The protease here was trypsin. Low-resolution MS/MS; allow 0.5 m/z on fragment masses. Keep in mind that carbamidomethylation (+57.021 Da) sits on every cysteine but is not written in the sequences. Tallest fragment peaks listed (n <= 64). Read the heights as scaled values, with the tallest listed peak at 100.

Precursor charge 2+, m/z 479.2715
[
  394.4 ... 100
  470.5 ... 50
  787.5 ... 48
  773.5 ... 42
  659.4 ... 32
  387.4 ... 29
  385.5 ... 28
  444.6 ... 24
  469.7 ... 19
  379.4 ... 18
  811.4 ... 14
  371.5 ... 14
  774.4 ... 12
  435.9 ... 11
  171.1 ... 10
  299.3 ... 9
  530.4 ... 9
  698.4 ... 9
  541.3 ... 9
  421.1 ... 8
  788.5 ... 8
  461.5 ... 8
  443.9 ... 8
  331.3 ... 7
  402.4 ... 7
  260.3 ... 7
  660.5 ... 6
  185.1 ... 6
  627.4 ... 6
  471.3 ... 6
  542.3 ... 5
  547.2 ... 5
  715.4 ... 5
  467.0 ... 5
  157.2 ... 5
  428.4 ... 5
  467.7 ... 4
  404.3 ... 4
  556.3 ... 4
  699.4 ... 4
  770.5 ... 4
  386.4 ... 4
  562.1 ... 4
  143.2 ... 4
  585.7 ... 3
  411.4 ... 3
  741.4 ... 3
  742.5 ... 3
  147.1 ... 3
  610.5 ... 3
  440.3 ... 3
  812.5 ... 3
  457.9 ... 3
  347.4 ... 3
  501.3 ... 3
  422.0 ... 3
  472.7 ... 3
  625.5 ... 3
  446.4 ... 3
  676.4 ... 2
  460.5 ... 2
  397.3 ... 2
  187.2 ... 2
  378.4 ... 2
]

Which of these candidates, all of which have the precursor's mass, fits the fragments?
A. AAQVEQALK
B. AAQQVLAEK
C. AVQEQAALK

Chosen: C (AVQEQAALK). Per candidate, the matched b and y ions number 8 for A, 6 for B and 16 for C.

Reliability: 99%
Assigned peaks: y1 = 147.1, y2 = 260.3, y3 = 331.3, y4 = 402.4, y5 = 530.4, y6 = 659.4, y7 = 787.5, y7++ = 394.4, b2 = 171.1, b3 = 299.3, b4 = 428.4, b5 = 556.3, b6 = 627.4, b7 = 698.4, b8 = 811.4, y7-NH3 = 770.5, y7-H2O++ = 385.5, a2 = 143.2, p-H2O++ = 470.5, y6 13C = 660.5, b7 13C = 699.4, y7 13C = 788.5, b8 13C = 812.5